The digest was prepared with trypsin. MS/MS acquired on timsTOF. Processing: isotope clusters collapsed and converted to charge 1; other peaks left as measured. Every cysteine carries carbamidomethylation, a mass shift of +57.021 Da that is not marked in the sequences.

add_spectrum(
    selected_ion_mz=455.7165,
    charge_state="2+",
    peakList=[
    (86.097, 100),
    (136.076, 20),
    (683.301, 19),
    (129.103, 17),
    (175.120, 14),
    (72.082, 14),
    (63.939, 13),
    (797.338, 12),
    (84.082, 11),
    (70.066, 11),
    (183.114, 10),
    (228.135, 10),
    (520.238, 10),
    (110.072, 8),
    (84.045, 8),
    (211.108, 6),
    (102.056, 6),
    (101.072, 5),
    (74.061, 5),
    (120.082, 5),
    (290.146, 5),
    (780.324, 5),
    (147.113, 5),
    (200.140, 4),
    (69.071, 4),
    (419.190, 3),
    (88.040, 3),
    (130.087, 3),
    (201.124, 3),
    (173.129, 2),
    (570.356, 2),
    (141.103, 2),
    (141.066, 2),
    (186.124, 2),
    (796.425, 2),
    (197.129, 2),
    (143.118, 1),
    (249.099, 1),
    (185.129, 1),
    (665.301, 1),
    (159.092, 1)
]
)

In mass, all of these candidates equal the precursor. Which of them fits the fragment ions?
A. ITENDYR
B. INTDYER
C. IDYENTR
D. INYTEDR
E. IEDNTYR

Option D: INYTEDR.

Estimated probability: 0.99
Assigned peaks: immonium L/I (86.097), immonium Y (136.076), y5+ (683.301), y1+ (175.120), y6+ (797.338), b2+ (228.135), y4+ (520.238), immonium E-H2O (84.045), b2-NH3+ (211.108), immonium E (102.056), immonium T (74.061), y2+ (290.146), y6-NH3+ (780.324), a2+ (200.140), y3+ (419.190), immonium D (88.040)